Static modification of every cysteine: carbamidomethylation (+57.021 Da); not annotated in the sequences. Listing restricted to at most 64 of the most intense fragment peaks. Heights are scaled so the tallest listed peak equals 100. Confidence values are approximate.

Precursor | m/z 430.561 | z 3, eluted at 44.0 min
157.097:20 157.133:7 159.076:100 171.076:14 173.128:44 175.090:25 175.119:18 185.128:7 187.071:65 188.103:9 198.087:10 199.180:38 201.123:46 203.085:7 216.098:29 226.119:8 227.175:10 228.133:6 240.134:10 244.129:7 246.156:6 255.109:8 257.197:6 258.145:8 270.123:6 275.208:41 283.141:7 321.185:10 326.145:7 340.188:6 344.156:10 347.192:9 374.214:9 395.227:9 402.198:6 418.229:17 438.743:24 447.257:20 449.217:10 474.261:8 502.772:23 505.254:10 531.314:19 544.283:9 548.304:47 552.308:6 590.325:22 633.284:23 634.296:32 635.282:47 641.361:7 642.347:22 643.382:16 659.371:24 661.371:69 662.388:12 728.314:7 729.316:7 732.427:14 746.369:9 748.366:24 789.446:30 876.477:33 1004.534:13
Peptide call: DAVGASGALTGDKK
Reliability: 99%
Other contenders: none
Mods: none
Chemical formula: C53H92N16O21
Backbone bonds with an ion: 9 of 13
Source protein: Delta-aminolevulinic acid dehydratase (hemB, Q5LRP9)
Assigned peaks: 159.076 is a2 | 187.071 is b2 | 198.087 is internal GAS-H2O | 216.098 is internal GAS | 228.133 is internal AVG | 257.197 is y2-H2O | 258.145 is a3 | 275.208 is y2 | 395.227 is y8^2 | 402.198 is internal TGDK | 438.743 is y9^2 | 447.257 is y4 | 474.261 is y10^2 | 502.772 is y11^2 | 548.304 is y5 | 552.308 is y12^2 | 643.382 is y6-H2O | 732.427 is y7 | 789.446 is y8 | 876.477 is y9 | 1004.534 is y11

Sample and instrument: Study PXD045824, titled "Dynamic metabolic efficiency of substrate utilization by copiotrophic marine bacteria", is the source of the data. Species in the dataset: Alteromonas macleodii and Ruegeria pomeroyi DSS-3. Sample conditions: strain: DSS-3; material: cells; medium: acetate. The sample was digested using trypsin. These spectra were measured on Orbitrap Fusion.